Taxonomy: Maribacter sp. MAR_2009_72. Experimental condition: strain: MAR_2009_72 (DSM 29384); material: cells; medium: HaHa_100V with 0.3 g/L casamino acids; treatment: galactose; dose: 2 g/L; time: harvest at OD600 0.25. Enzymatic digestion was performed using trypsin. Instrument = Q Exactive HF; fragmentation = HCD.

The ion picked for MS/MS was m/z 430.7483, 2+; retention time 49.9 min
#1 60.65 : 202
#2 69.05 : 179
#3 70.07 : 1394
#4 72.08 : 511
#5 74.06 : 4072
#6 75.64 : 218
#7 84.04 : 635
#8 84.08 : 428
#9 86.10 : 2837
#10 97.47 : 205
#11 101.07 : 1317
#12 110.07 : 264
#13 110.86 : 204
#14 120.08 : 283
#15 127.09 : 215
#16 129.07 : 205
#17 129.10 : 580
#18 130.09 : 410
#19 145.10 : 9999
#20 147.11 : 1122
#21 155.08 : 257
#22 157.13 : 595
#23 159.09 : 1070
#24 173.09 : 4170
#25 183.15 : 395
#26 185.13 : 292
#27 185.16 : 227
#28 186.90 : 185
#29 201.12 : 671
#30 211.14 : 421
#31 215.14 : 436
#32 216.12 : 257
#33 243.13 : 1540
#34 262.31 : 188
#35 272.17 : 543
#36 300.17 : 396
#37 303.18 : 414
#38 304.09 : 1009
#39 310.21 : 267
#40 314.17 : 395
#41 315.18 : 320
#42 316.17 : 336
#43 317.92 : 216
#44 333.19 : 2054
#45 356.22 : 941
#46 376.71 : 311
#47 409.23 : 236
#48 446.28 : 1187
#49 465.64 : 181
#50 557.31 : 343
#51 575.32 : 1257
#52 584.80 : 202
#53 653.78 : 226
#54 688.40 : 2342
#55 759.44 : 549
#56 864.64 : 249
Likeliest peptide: TALELWK
Assignment confidence: confident, 99%
Modifications: none | Precursor mass error: +2.0 ppm | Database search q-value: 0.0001 | Neutral mass: 859.482 Da
Annotation: 74.06 (a1), 84.04 (imm E-H2O), 84.08 (imm K-NH3), 86.10 (imm L/I), 129.10 (y1-H2O), 130.09 (y1-NH3), 145.10 (a2), 147.11 (y1), 155.08 (b2-H2O), 157.13 (int. AL-CO), 159.09 (imm W), 173.09 (b2), 185.13 (int. AL), 215.14 (int. LE-CO), 243.13 (int. LE), 300.17 (int. LW), 314.17 (int. ALE), 315.18 (y2-H2O), 316.17 (y2-NH3), 333.19 (y2), 356.22 (int. LEL), 446.28 (y3), 557.31 (y4-H2O), 575.32 (y4), 688.40 (y5), 759.44 (y6)